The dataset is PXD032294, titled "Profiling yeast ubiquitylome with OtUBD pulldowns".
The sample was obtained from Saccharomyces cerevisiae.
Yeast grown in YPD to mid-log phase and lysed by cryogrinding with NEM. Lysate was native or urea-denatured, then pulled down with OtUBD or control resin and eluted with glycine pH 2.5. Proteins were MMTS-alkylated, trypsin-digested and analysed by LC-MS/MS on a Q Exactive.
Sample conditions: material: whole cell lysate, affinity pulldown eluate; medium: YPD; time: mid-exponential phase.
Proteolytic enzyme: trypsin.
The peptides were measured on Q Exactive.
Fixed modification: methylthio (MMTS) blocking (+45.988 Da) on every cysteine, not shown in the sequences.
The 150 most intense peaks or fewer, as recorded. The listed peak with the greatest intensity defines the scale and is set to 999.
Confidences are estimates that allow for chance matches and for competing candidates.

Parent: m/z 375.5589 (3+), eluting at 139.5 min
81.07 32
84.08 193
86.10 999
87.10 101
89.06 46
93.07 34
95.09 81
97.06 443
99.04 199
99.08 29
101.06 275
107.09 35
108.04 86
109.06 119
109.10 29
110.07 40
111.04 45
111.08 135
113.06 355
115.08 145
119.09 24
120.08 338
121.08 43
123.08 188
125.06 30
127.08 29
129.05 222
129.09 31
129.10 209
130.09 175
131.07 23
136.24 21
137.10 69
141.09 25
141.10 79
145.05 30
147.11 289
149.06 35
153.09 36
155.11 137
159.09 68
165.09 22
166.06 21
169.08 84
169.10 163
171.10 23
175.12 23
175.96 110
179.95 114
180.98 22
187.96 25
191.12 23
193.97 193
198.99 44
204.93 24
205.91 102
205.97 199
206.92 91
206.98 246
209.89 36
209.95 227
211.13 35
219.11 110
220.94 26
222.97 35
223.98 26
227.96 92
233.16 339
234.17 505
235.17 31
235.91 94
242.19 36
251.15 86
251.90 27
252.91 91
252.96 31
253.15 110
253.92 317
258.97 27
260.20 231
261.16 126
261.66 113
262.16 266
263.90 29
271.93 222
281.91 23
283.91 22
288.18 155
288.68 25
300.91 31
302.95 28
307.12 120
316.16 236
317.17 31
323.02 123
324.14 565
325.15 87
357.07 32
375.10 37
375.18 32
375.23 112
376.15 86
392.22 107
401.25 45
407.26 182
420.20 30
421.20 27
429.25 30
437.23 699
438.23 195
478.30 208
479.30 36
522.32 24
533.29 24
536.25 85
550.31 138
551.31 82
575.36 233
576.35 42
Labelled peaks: 147.11 is y1 +K, 260.20 is y2 +L, 407.26 is y3 +F, 478.30 is y4 +A, 575.36 is y5 +P, 288.18 is y5 2+, 324.14 is b2 +WH, 437.23 is b3 +L, 550.31 is b4 +L, 129.10 is y1-H2O, 130.09 is y1-NH3, 242.19 is y2-H2O, 522.32 is a4, 316.16 is PAF internal, 429.25 is LPAF internal, 84.08 is imm. K-NH3, 86.10 is imm. L/I, 110.07 is imm. H, 120.08 is imm. F, 159.09 is imm. W, 87.10 is imm. L/I isotope, 121.08 is imm. F isotope, 288.68 is y5 2+ isotope, 317.17 is PAF internal isotope, 325.15 is b2 isotope, 438.23 is b3 isotope, 479.30 is y4 isotope, 551.31 is b4 isotope, 576.35 is y5 isotope
Peptide: WHLLPAFLK
ID confidence: 99%
Bond coverage: 7 of 8 | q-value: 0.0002 | Taxon: Saccharomyces cerevisiae | Order taken from the database: W1-H2